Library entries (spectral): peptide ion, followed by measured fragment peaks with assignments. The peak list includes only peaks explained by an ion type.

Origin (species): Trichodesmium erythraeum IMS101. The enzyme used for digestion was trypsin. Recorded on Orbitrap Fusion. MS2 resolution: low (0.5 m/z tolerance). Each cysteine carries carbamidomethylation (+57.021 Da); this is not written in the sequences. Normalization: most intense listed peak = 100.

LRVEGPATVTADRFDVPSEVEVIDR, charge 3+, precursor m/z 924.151
(815.29, 100) [b15++]
(1142.49, 52) [y10]
(1043.43, 46) [y9]
(781.35, 44) [y13++]
(1299.00, 42) [b24++]
(175.10, 39) [y1]
(1135.47, 37) [b21++]
(1143.44, 33) [y10 isotope]
(1137.44, 33) [y21++]
(1044.46, 27) [y9 isotope]
(253.11, 26) [b2-NH3]
(498.26, 22) [b4]
(1210.57, 21) [b12]
(1211.50, 17) [b12 isotope]
(918.39, 15) [precursor-H2O+++]
(1070.48, 14) [b20++]
(1251.02, 13) [y23++]
(864.36, 12) [b16++]
(684.33, 12) [b13++]
(1108.96, 11) [y20++]
(522.22, 10) [y9++]
(470.26, 9) [a4]
Conf.: 99%

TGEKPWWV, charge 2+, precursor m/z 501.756
(699.29, 100) [b6]
(416.19, 65) [b4]
(587.19, 64) [y4]
(681.25, 42) [b6-H2O]
Conf.: 98%

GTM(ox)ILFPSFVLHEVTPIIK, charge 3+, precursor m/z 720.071
(306.04, 100) [b3]
(936.44, 98) [y8]
(373.13, 90) [y3]
(147.10, 73) [y1]
(470.24, 67) [y4]
(288.04, 60) [b3-H2O]
(740.49, 57) [y13++]
(799.36, 51) [y7]
(937.38, 45) [y8 isotope]
(260.11, 42) [y2]
(391.11, 40) [a4]
Conf.: 99%

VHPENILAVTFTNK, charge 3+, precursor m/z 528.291
(690.23, 100) [b6]
(577.19, 78) [b5]
(780.37, 68) [y7]
(691.32, 41) [b6 isotope]
(362.11, 38) [y3]
(237.07, 31) [b2]
(509.15, 30) [y4]
(610.21, 29) [y5]
(261.09, 28) [y2]
(709.27, 27) [y6]
(578.16, 26) [b5 isotope]
(781.37, 22) [y7 isotope]
(874.35, 20) [b8]
(662.27, 17) [a6 or b12++]
(875.34, 14) [b8 isotope]
(147.01, 13) [y1]
(893.37, 13) [y8]
(345.10, 13) [y3-NH3]
(592.22, 11) [y5-H2O]
(492.10, 9) [y4-NH3]
Conf.: 99%